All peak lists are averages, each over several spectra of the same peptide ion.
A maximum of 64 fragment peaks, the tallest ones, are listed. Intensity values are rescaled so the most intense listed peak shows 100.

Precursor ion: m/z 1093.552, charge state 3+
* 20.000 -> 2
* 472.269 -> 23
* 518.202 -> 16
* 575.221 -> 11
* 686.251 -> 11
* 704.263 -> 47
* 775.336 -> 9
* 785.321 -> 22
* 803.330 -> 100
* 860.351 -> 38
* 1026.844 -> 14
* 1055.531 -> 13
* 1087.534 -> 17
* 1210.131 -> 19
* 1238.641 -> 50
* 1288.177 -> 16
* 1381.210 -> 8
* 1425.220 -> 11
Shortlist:
- AETESGEVGPLVTEADIQHIVSSWTGIPVEK (0.60)
Fragment annotation: y4 = 472.269, b5 = 518.202, b6 = 575.221, b7-18 = 686.251, b7 = 704.263, a8 = 775.336, b8-18 = 785.321, b8 = 803.330, b9 = 860.351, y29(3+) = 1026.844, y19(2+) = 1055.531, precursor-18(3+) = 1087.534, y22(2+) = 1210.131, y23(2+) = 1238.641, y24(2+) = 1288.177, y26(2+) = 1381.210

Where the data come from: The sample originates from Zea mays. Dissociation method: CID.